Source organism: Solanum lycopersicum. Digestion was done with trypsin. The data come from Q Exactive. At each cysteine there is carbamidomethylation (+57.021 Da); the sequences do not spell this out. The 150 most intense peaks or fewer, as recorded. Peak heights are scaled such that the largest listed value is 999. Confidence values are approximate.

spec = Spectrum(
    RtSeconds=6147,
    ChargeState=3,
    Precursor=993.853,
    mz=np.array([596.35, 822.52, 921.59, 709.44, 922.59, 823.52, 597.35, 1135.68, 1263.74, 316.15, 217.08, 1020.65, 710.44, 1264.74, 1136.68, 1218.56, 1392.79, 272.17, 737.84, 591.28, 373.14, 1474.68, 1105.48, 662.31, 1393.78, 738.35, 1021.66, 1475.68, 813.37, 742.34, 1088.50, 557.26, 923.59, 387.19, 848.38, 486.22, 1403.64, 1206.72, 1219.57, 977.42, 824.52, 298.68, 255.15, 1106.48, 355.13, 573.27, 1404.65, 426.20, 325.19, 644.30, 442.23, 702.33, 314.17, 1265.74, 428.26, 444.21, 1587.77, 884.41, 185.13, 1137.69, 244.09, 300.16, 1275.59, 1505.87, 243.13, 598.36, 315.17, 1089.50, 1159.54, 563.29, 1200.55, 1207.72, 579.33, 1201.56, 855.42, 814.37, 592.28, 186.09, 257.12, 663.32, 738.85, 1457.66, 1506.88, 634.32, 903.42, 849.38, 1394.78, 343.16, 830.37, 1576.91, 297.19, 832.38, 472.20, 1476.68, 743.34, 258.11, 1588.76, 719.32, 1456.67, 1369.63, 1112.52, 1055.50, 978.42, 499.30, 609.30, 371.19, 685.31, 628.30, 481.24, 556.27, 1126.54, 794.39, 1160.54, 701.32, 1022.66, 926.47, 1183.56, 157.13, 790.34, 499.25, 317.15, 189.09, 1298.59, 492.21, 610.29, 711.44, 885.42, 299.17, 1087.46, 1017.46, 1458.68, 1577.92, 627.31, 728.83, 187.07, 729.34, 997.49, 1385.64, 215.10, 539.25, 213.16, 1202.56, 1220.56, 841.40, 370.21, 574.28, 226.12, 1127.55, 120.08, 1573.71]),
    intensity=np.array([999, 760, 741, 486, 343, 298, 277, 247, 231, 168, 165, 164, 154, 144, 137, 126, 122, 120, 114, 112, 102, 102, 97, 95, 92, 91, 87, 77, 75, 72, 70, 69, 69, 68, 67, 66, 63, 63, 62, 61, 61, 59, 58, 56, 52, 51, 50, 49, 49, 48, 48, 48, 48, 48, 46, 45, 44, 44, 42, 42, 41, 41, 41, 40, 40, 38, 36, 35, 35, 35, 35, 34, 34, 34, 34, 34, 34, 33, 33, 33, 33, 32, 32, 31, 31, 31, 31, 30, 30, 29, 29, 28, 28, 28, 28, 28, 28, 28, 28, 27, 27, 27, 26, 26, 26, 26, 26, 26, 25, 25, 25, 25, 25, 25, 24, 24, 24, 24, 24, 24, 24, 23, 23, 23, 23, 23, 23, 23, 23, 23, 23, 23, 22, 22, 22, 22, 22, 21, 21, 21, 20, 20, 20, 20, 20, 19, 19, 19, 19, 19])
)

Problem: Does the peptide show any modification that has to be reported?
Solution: Nope.

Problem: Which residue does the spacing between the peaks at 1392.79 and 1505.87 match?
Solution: With a residue mass of 113.08, leucine or isoleucine (L/I) matches the gap of 113.08.

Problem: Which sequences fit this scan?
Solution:
- SEVAGFAGEEQLGQALEGADVVIIPAGVPR (confident, 99%)

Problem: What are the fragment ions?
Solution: 120.08 immonium F, 157.13 internal-AL-CO, 185.13 internal-AL, 186.09 internal-GQ, 187.07 internal-GE, 189.09 a2, 213.16 internal-VI, 215.10 internal-DV, 217.08 b2, 226.12 internal-PAG, 243.13 internal-LE, 244.09 internal-GAD, 255.15 y2-NH3, 257.12 internal-GQA, 258.11 internal-EQ, 272.17 y2, 298.68 y6(2+), 299.17 internal-QLG, 300.16 internal-EVA, 314.17 internal-ALE, 316.15 b3, 317.15 b3 isotope, 325.19 internal-PAGV, 343.16 internal-GADV, 370.21 internal-LGQA, 371.19 internal-EQL, 373.14 internal-EGAD, 387.19 b4, 426.20 b5-H2O, 428.26 y4, 442.23 internal-QALE, 444.21 b5, 499.30 y5, 573.27 b6-H2O, 574.28 b6-H2O isotope, 579.33 y6-NH3, 591.28 b6, 592.28 b6 isotope, 596.35 y6, 597.35 y6 isotope, 598.36 y6 2nd isotope, 634.32 a7, 644.30 b7-H2O, 662.31 b7, 663.32 b7 isotope, 701.32 b8-H2O, 709.44 y7, 710.44 y7 isotope, 711.44 y7 2nd isotope, 822.52 y8, 823.52 y8 isotope, 824.52 y8 2nd isotope, 830.37 b9-H2O, 848.38 b9, 849.38 b9 isotope, 921.59 y9, 922.59 y9 isotope, 923.59 y9 2nd isotope, 977.42 b10, 978.42 b10 isotope, 1020.65 y10, 1021.66 y10 isotope, 1022.66 y10 2nd isotope, 1087.46 b11-H2O, 1105.48 b11, 1106.48 b11 isotope, 1135.68 y11, 1136.68 y11 isotope, 1137.69 y11 2nd isotope, 1200.55 b12-H2O, 1201.56 b12-H2O isotope, 1202.56 b12-H2O 2nd isotope, 1206.72 y12, 1207.72 y12 isotope, 1218.56 b12, 1219.57 b12 isotope, 1220.56 b12 2nd isotope, 1263.74 y13, 1264.74 y13 isotope, 1265.74 y13 2nd isotope, 1275.59 b13, 1385.64 b14-H2O, 1392.79 y14, 1393.78 y14 isotope, 1394.78 y14 2nd isotope, 1403.64 b14, 1404.65 b14 isotope, 1456.67 b15-H2O, 1457.66 b15-NH3, 1474.68 b15, 1475.68 b15 isotope, 1476.68 b15 2nd isotope, 1505.87 y15, 1506.88 y15 isotope, 1576.91 y16, 1577.92 y16 isotope, 1587.77 b16, 1588.76 b16 isotope

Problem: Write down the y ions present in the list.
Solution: y2, y4, y5, y6, y7, y8, y9, y10, y11, y12, y13, y14, y15 and y16.